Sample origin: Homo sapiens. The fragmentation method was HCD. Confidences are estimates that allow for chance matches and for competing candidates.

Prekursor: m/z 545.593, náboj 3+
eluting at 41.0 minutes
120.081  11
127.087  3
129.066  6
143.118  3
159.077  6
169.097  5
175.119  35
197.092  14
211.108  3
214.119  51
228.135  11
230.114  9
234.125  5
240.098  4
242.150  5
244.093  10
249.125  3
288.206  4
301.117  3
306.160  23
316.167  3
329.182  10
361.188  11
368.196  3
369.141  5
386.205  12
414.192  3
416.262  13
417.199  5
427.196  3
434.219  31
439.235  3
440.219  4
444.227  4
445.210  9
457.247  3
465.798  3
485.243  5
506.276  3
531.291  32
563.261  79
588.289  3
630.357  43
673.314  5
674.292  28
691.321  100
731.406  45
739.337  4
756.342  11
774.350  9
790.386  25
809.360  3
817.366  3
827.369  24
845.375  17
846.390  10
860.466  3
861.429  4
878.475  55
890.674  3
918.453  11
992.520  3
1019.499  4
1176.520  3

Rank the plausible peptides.
AGDGLAMTGAVQEQMR (0.99)

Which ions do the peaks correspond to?
m/z 129.066: b2
m/z 159.077: int(TG)
m/z 175.119: y1
m/z 228.135: int(VQ)
m/z 230.114: int(TGA)
m/z 242.150: int(GLA)
m/z 244.093: b3
m/z 301.117: b4
m/z 306.160: y2
m/z 316.167: int(LAM)
m/z 329.182: int(TGAV)
m/z 417.199: y3-NH3
m/z 434.219: y3
m/z 485.243: b6
m/z 563.261: y4
m/z 673.314: y5-H2O
m/z 674.292: y5-NH3
m/z 691.321: y5
m/z 756.342: b9-H2O
m/z 774.350: b9
m/z 790.386: y6
m/z 827.369: b10-H2O
m/z 845.375: b10
m/z 861.429: y7
m/z 918.453: y8
m/z 1019.499: y9

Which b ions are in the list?
b2, b3, b4, b6, b9 and b10.

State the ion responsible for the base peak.
m/z 691.321 is assigned as y5, that is, the last 5 residues (QEQMR), charge 1+.